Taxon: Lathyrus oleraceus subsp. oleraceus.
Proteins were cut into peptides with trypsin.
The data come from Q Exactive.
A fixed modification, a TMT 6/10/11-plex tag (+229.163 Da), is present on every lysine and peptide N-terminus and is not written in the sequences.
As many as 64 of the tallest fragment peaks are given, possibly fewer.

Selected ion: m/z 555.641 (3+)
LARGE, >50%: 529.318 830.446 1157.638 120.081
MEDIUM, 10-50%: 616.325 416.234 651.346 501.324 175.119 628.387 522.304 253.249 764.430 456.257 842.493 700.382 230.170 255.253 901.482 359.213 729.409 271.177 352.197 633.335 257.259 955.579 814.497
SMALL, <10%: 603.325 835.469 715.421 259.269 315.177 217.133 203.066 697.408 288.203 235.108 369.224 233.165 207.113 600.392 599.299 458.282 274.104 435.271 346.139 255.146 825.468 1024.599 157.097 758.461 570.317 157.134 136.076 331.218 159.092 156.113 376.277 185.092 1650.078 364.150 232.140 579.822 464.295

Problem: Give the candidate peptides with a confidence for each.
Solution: {"EGLVSDAIESFIR": "confident, 99%"}

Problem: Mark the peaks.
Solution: 120.081 is F immonium, 175.119 is y1, 203.066 is int(SD), 207.113 is int(SF-28), 230.170 is intact tag, 235.108 is int(SF), 271.177 is y2-17, 274.104 is int(SDA), 288.203 is y2, 331.218 is a1, 346.139 is int(ESF-18), 359.213 is b1, 364.150 is int(ESF), 416.234 is b2, 435.271 is y3, 501.324 is a3, 522.304 is y4, 529.318 is b3, 600.392 is a4, 628.387 is b4, 633.335 is y5-18, 651.346 is y5, 697.408 is b5-18, 715.421 is b5, 764.430 is y6, 830.446 is b6, 835.469 is y7, 901.482 is b7
Another precursor seems to contribute: RDDLLLSDVFDPFSPPR (4+, m/z 555.30): 369.224 is y3, 456.257 is y4, 603.325 is y5, 616.325 is b3, 700.382 is y6, 729.409 is b4, 842.493 is b5, 955.579 is b6, 1157.638 is b8